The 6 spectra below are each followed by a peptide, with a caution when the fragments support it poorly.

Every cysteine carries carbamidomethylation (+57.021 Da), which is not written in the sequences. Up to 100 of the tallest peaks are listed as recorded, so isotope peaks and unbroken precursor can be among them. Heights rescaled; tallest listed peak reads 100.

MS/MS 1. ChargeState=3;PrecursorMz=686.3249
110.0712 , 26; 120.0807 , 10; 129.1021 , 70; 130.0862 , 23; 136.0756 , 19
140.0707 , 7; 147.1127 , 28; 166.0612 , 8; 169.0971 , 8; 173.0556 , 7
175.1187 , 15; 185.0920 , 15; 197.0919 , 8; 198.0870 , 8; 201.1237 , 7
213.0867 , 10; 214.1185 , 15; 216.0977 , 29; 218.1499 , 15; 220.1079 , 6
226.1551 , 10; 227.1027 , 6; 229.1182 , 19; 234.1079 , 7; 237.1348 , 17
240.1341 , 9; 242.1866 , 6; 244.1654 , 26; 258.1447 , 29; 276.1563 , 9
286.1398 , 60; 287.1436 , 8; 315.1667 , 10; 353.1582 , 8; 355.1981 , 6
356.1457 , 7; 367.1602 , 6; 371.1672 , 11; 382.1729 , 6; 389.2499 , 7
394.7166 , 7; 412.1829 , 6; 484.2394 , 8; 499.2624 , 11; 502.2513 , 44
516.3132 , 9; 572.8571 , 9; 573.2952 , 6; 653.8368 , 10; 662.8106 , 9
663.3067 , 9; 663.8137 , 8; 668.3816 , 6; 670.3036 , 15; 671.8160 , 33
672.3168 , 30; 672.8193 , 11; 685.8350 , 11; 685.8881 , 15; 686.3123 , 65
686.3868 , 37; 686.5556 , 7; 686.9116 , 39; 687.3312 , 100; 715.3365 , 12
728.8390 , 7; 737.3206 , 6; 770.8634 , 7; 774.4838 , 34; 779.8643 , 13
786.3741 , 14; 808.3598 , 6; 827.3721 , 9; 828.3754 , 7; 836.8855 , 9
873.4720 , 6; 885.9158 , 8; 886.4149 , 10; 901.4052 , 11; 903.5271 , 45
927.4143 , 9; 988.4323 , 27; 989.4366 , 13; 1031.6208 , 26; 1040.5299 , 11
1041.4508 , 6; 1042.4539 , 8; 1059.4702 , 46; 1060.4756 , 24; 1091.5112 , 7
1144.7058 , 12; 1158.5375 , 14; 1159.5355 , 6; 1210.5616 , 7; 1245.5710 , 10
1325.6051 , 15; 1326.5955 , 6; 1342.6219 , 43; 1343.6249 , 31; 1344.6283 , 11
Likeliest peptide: DGIVNTNPSVASDASEKHTN selected as M+1 (very likely)
PTMs: none; Bonds covered: 13 of 19
Explained peaks:
mz,ion
286.1398,b3+
1059.4702,y10+
1342.6219,y13+
671.8160,y13++
1343.6249,y13+ M+1
672.3168,y13++ M+1
216.0977,y2-H2O+
258.1447,a3+
988.4323,y9+
110.0712,H immonium
1060.4756,y10+ M+1
1325.6051,y13-NH3+
786.3741,y7+
1158.5375,y11+
989.4366,y9+ M+1
715.3365,y6+
901.4052,y8+
1344.6283,y13+ M+2
672.8193,y13++ M+2
371.1672,y3+
1245.5710,y12+
315.1667,int(VNT)
886.4149,y17++ M+1
827.3721,y16-H2O++
662.8106,y13-H2O++
663.3067,y13-H2O++ M+1
663.8137,y13-H2O++ M+2
287.1436,b3+ M+1
353.1582,y3-H2O+
1042.4539,y10-H2O+ M+1
885.9158,y17++
728.8390,y14++
234.1079,y2+
173.0556,b2+
355.1981,int(PSVA)
1159.5355,y11+ M+1
1041.4508,y10-H2O+
1326.5955,y13-NH3+ M+1

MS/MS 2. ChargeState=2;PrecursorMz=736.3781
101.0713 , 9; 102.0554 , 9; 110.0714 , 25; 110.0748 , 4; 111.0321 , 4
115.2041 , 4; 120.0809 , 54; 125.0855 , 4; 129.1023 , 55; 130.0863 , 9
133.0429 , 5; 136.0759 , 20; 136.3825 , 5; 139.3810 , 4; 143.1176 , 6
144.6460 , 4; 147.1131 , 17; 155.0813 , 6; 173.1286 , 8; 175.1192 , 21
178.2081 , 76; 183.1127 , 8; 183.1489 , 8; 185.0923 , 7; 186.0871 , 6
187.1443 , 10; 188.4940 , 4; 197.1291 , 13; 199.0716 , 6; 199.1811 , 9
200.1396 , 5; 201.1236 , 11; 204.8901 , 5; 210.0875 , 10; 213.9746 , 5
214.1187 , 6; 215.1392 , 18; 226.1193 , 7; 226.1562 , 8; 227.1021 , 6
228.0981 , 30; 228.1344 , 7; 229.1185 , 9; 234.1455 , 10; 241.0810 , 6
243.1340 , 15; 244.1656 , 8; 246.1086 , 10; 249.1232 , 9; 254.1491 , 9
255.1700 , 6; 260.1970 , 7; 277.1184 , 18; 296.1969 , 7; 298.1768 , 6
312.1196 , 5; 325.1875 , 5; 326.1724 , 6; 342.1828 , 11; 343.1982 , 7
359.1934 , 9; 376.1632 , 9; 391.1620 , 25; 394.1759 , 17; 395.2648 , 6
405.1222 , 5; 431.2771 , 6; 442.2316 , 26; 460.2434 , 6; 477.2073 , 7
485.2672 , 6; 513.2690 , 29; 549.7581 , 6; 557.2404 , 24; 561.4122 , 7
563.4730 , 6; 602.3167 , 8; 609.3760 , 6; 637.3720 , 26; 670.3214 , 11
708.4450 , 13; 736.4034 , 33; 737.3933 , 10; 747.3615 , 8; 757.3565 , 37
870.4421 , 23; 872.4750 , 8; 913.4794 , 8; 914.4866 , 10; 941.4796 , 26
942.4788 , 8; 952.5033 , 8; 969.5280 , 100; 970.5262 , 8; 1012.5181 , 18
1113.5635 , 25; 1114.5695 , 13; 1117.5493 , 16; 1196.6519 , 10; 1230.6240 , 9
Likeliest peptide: (ac)-TTLTAAISIYCSK selected as M+1 (near certain)
PTMs: acetylation on the N-terminus; Bonds covered: 10 of 12
Explained peaks:
mz,ion
129.1023,y1-H2O+
757.3565,y6+
941.4796,y8+
1113.5635,y10+
557.2404,y4+
870.4421,y7+
136.0759,Y immonium
1012.5181,y9+
394.1759,y3+
147.1131,y1+
1114.5695,y10+ M+1
670.3214,y5+
234.1455,y2+
376.1632,y3-H2O+
130.0863,y1-NH3+
942.4788,y8+ M+1
343.1982,int(AAIS)
227.1021,b2-H2O+
133.0429,C(cam) immonium

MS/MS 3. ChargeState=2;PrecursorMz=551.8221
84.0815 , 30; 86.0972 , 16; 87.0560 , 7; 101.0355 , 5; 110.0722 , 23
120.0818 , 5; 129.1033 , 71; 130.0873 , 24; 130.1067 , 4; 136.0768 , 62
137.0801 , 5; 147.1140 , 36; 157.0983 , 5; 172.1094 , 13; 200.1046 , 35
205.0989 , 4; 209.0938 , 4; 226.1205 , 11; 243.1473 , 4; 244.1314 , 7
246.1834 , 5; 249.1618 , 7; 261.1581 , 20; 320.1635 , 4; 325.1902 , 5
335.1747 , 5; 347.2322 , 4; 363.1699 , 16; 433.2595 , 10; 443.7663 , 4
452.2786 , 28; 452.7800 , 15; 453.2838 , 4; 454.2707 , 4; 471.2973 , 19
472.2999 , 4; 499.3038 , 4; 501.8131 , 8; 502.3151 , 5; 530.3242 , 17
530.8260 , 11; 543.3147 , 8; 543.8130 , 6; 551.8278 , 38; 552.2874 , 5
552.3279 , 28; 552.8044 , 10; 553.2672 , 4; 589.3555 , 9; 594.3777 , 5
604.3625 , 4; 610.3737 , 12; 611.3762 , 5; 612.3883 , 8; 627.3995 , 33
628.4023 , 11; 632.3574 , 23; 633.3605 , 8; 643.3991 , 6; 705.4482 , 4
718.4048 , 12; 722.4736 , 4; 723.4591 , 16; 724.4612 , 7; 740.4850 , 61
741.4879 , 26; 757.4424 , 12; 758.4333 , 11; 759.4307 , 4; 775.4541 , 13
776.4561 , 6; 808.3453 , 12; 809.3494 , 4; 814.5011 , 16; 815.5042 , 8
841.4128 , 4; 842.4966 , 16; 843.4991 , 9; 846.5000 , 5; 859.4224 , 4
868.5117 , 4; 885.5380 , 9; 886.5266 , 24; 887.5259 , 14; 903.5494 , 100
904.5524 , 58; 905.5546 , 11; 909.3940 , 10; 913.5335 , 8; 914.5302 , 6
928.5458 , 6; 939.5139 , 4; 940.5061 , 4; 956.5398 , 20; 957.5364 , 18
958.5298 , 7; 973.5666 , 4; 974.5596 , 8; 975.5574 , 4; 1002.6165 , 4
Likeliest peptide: (ac)-GVYLRPLNK selected as M+1 (very likely)
PTMs: acetylation on the N-terminus; Bonds covered: 7 of 8
Explained peaks:
mz,ion
903.5494,y7+
129.1033,y1-H2O+
136.0768,Y immonium
740.4850,y6+
904.5524,y7+ M+1
147.1140,y1+
627.3995,y5+
84.0815,K-NH3 immonium
452.2786,y7++
741.4879,y6+ M+1
130.0873,y1-NH3+
886.5266,y7-NH3+
261.1581,y2+
471.2973,y4+
86.0972,L/I immonium
723.4591,y6-NH3+
452.7800,y7++ M+1
887.5259,y7-NH3+ M+1
610.3737,y5-NH3+
905.5546,y7+ M+2
628.4023,y5+ M+1
433.2595,int(YLR)
501.8131,y8++
724.4612,y6-NH3+ M+1
244.1314,y2-NH3+
87.0560,N immonium
137.0801,Y immonium M+1
611.3762,y5-NH3+ M+1
502.3151,y8++ M+1
325.1902,int(PLN)
443.7663,y7-NH3++
453.2838,y4-H2O+
454.2707,y4-NH3+
472.2999,y4+ M+1
1002.6165,y8+
130.1067,y1-H2O+ M+1
243.1473,y2-H2O+

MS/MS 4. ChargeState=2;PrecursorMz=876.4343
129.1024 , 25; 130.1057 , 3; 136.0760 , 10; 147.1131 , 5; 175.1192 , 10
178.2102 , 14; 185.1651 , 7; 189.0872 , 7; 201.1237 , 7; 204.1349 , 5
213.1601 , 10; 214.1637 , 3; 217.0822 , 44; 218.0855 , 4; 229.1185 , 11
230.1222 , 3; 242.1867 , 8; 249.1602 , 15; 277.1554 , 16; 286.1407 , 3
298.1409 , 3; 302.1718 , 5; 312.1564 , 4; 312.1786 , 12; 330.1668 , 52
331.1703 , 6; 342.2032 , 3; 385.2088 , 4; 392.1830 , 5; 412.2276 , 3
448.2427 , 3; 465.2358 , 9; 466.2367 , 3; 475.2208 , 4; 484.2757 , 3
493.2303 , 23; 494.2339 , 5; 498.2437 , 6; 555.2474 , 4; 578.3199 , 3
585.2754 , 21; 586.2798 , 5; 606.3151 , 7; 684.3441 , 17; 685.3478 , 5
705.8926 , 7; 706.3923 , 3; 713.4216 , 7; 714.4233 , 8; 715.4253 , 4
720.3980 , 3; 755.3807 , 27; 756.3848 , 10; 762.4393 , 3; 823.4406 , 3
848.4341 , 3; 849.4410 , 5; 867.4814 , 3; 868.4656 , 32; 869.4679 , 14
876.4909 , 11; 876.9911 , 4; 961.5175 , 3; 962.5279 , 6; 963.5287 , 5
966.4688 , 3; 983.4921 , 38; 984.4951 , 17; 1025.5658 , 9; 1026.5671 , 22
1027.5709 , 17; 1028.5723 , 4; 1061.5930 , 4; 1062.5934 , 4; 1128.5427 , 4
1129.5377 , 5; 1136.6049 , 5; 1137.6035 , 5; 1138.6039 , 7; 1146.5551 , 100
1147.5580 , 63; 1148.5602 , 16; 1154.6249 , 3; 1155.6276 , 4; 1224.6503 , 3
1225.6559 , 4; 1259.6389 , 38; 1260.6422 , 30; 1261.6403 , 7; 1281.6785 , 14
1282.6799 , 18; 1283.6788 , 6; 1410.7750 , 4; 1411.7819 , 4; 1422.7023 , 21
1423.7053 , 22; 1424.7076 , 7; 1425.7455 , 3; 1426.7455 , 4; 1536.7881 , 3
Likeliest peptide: not identified

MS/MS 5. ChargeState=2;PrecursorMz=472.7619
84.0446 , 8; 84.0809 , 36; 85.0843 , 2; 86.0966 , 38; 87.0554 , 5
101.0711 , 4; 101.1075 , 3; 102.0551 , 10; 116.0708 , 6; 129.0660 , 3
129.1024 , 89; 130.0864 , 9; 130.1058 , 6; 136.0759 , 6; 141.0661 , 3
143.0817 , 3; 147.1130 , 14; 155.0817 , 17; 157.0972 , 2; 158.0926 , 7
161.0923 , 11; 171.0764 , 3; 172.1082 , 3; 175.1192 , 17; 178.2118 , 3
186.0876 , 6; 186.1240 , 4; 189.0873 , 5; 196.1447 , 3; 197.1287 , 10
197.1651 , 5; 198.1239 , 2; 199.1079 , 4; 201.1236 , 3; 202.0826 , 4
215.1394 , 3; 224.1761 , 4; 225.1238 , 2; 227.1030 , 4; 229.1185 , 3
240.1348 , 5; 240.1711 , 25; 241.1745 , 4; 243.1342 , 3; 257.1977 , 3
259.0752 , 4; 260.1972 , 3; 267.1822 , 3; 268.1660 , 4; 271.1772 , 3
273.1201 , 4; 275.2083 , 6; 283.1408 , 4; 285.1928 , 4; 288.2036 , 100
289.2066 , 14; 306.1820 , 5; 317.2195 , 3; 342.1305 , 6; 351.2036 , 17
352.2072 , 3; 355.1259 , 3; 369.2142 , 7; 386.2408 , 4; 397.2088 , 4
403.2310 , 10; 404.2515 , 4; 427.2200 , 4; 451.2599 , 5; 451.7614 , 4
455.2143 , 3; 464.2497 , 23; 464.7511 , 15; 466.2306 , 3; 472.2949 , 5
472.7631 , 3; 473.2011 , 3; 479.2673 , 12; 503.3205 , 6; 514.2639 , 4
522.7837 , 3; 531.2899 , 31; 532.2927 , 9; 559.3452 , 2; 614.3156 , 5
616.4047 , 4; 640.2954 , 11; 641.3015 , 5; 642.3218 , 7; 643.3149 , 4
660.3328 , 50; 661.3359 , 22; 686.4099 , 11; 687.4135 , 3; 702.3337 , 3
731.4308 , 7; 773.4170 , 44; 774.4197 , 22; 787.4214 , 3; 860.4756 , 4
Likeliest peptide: none found

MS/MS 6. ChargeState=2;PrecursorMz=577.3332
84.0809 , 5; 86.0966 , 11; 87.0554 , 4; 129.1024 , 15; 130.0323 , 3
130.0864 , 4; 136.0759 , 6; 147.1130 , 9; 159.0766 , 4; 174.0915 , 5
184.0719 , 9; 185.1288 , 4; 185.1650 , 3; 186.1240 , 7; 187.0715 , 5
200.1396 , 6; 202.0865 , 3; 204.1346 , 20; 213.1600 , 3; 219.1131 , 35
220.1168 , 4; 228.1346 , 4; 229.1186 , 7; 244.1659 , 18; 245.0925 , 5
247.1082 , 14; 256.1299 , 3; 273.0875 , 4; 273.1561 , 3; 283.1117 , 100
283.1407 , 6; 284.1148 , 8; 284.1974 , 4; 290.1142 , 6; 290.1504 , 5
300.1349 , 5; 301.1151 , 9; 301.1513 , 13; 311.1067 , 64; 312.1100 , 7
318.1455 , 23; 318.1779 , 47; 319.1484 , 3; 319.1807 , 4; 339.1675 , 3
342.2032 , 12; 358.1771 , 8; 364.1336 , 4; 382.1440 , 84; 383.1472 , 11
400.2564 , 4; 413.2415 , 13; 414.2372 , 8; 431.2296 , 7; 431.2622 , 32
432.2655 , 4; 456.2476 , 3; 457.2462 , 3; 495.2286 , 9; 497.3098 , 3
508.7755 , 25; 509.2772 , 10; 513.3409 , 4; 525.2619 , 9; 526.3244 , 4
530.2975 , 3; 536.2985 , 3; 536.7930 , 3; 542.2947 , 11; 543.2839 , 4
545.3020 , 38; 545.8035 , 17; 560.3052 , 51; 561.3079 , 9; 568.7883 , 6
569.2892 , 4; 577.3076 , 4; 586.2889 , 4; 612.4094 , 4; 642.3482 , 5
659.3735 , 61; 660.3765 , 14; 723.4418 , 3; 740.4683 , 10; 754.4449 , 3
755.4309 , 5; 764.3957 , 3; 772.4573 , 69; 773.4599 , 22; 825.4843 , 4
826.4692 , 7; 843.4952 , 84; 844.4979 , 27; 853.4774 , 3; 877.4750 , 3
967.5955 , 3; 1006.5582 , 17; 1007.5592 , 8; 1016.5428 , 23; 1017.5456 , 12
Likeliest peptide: (ac)-LPEILN(deam)LNGK (very likely)
PTMs: acetylation on the N-terminus and deamidation on N6; Bonds covered: 6 of 9
Explained peaks:
mz,ion
772.4573,y7+
659.3735,y6+
318.1779,y3+
431.2622,y4+
773.4599,y7+ M+1
204.1346,y2+
129.1024,y1-H2O+
660.3765,y6+ M+1
301.1513,y3-NH3+
342.2032,int(ILN(deam))
86.0966,L/I immonium
147.1130,y1+
414.2372,y4-NH3+
186.1240,y2-H2O+
84.0809,K-NH3 immonium
642.3482,y6-NH3+
755.4309,y7-NH3+
432.2655,y4+ M+1
130.0864,y1-NH3+
319.1807,y3+ M+1
87.0554,N immonium
456.2476,int(LN(deam)LN)

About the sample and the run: The sample was sourced from Borreliella burgdorferi. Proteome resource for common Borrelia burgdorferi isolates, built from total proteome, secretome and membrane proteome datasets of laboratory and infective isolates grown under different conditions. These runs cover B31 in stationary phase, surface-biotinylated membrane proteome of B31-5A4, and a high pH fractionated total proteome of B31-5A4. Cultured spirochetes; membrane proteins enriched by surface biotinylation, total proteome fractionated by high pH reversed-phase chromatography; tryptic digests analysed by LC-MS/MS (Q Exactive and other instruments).